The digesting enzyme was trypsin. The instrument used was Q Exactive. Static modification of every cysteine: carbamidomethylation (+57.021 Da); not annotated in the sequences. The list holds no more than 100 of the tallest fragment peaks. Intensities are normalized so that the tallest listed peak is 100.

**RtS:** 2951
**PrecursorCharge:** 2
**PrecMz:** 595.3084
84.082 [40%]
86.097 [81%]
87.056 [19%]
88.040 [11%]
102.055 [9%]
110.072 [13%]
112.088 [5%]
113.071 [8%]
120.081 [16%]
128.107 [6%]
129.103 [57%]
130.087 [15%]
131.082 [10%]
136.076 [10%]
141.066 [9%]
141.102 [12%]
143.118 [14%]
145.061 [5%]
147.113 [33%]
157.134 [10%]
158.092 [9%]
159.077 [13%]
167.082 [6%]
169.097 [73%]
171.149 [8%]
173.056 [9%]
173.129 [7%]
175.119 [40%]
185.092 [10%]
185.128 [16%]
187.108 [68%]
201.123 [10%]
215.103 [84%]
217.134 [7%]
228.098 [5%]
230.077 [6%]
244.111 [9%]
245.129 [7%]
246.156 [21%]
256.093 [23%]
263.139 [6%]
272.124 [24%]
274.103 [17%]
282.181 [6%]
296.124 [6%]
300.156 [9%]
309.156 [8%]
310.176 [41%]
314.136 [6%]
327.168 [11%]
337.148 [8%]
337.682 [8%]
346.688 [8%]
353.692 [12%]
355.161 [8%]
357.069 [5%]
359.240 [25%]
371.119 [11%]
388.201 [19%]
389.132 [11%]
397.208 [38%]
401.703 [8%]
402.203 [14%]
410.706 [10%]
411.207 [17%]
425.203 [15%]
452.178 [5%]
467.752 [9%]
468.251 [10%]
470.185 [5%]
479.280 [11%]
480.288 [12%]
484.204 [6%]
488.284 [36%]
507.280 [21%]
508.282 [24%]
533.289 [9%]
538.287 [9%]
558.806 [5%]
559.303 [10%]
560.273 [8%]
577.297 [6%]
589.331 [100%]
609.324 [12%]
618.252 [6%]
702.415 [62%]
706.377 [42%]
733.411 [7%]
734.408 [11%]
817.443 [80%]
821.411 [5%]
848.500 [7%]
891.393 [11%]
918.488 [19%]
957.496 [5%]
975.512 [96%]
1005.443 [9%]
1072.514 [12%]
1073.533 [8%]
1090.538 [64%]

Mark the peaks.
imm(L/I): 86.097
imm(D): 88.040
imm(E): 102.055
imm(R-NH3): 112.088
int. GT-CO: 131.082
int. GT-H2O: 141.066
int. DG-CO: 145.061
int. IA-CO: 157.134
y1-NH3+: 158.092
int. GT: 159.077
int. DG: 173.056
y1+: 175.119
int. IA: 185.128
a2+: 187.108
b2+: 215.103
y2+: 246.156
int. DGT-H2O: 256.093
b3+: 272.124
int. DGT: 274.103
b4-H2O+: 355.161
y3+: 359.240
int. DGTD: 389.132
b5-H2O+: 470.185
y4+: 488.284
y5+: 589.331
y6+: 702.415
y7+: 817.443
y8+: 918.488
y9-H2O+: 957.496
y9+: 975.512
y10+: 1090.538

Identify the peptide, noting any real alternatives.
VDGTDLTEIAR 0.99
Likely co-fragmented peptide: KVCPFSGDNAPAIDYK/3 at m/z 594.62, with y1+ 147.113, y2+ 310.176, b3+ 388.201, y3+ 425.203, y4+ 538.287, y5+ 609.324, y6+ 706.377, b9+ 1005.443